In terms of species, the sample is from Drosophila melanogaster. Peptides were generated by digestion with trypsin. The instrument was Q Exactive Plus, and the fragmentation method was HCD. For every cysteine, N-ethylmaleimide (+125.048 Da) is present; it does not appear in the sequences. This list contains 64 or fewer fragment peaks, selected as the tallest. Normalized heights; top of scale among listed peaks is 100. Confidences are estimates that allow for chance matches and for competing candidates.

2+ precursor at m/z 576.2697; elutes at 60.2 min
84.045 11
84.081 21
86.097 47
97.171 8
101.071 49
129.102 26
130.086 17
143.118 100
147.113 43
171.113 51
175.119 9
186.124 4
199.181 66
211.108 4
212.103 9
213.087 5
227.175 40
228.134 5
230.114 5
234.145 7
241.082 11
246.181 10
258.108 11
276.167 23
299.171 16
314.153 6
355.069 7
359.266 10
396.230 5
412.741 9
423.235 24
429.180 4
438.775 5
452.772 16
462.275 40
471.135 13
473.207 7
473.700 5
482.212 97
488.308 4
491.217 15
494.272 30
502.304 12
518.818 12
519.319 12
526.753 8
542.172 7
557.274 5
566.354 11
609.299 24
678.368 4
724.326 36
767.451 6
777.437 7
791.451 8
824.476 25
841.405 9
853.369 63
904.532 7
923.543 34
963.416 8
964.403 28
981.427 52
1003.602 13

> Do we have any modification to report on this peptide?
No, none to report.

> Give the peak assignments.
175.119  y1
276.167  y2
423.235  y3
494.272  y4
609.299  y5
724.326  y6
853.369  y7
981.427  y8
491.217  y8 2+
171.113  b2
299.171  b3
963.416  y8-H2O
964.403  y8-NH3
482.212  y8-H2O 2+
143.118  a2
228.134  internal VQ
230.114  internal QE-CO
258.108  internal QE
84.045  imm(E-H2O)
101.071  imm(Q)

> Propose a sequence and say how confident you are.
AVQEDDAFTR - confident
Another precursor seems to contribute: LIVGHRDLVK (2+, m/z 575.36): y1 147.113, b2 227.175, y2 246.181, y3 359.266, y6 767.451, b7 791.451, y7 824.476, b8 904.532, y8 923.543, b9 1003.602